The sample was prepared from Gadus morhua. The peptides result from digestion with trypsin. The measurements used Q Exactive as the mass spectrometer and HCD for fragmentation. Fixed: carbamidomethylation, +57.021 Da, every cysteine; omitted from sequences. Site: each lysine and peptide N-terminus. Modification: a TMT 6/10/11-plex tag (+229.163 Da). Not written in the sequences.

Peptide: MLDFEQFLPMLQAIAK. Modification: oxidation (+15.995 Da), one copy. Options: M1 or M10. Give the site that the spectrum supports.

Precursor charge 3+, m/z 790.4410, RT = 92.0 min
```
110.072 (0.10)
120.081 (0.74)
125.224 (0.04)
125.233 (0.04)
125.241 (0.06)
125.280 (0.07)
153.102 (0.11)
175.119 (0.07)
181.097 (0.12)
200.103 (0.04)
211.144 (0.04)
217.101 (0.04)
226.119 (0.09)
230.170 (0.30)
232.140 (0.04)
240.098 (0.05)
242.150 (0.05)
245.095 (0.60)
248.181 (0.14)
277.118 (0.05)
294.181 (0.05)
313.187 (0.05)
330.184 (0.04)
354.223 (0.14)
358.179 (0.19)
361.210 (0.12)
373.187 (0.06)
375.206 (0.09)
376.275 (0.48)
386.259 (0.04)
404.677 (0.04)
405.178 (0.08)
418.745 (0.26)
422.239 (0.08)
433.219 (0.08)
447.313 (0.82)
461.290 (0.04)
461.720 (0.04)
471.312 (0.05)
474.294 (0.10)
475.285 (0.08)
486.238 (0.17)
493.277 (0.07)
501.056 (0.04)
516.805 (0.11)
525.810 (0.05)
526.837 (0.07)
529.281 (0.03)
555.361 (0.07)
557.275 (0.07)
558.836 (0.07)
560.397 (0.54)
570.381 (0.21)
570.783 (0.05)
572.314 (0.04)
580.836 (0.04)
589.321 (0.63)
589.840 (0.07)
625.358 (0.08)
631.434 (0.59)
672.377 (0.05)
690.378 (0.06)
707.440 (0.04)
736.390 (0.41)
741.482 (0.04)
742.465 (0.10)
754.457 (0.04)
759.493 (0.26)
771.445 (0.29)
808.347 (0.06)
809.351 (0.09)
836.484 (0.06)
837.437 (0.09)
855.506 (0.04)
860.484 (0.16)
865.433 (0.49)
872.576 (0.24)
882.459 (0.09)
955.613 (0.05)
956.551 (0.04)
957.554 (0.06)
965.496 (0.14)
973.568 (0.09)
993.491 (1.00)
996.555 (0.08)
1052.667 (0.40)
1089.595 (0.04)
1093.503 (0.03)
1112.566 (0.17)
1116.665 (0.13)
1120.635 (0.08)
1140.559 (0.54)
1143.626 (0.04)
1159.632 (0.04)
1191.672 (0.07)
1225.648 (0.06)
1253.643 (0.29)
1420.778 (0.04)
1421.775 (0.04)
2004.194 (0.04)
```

Result: site M10, MLDFEQFLPM(+15.99)LQAIAK. The ions b3 at 589.321, b6 at 993.491 and b7 at 1140.559 fit M10 and not M1.

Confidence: near certain, 99%
Labelled peaks: 120.081 is imm(F) | 200.103 is internal QA | 211.144 is internal LP | 217.101 is internal PM(+15.99)-CO | 230.170 is intact tag | 242.150 is internal LQ | 245.095 is internal PM(+15.99) | 277.118 is internal FE | 313.187 is internal LQA | 358.179 is internal LPM(+15.99) | 361.210 is b1 | 376.275 is y1 | 405.178 is internal FEQ | 447.313 is y2 | 474.294 is b2 | 486.238 is internal PM(+15.99)LQ | 526.837 is y8-CH4SO++ | 557.275 is internal PM(+15.99)LQA | 558.836 is y8++ | 560.397 is y3 | 589.321 is b3 | 631.434 is y4 | 736.390 is b4 | 742.465 is y5-NH3 | 759.493 is y5 | 837.437 is a5 | 865.433 is b5 | 872.576 is y6 | 955.613 is y7-CH4SO | 965.496 is a6 | 993.491 is b6 | 1052.667 is y8-CH4SO | 1112.566 is a7 | 1116.665 is y8 | 1140.559 is b7 | 1225.648 is a8 | 1253.643 is b8